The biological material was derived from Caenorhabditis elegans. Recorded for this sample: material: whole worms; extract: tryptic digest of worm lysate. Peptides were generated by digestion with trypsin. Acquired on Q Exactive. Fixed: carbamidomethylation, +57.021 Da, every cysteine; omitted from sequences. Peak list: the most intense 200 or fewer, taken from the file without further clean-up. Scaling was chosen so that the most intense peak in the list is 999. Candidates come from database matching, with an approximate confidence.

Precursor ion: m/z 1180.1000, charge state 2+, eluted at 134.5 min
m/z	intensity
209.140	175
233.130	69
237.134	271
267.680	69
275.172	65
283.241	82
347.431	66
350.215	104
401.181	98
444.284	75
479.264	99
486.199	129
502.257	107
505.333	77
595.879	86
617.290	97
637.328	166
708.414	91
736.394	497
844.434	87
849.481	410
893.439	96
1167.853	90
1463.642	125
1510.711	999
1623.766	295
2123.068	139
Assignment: HVIESAVIPEYLDDIYPETR
Probability: 90%
Alternatives: none found
Mods: none
Formula: C107H163N25O35
Calculated mass: 2358.1743 Da
Precursor error: +4.7 ppm
Share of listed intensity explained: 72%
Bonds covered: 8 of 19
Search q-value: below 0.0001
Source protein: Glutathione S-transferase omega (C02D5.4, D7SFI3)
Location: 86-105
Measured neutral mass: 2358.185 Da
Stretches of unproven order: H1-V2, S5-A6, P9-D13, D14-Y16, P17-R20
Ion assignments:
1510.711	y12
736.394	b7
849.481	b8
1623.766	y13
237.134	b2
209.140	a2
637.328	b6
2123.068	y18
502.257	y4
350.215	b3
479.264	b4
893.439	y7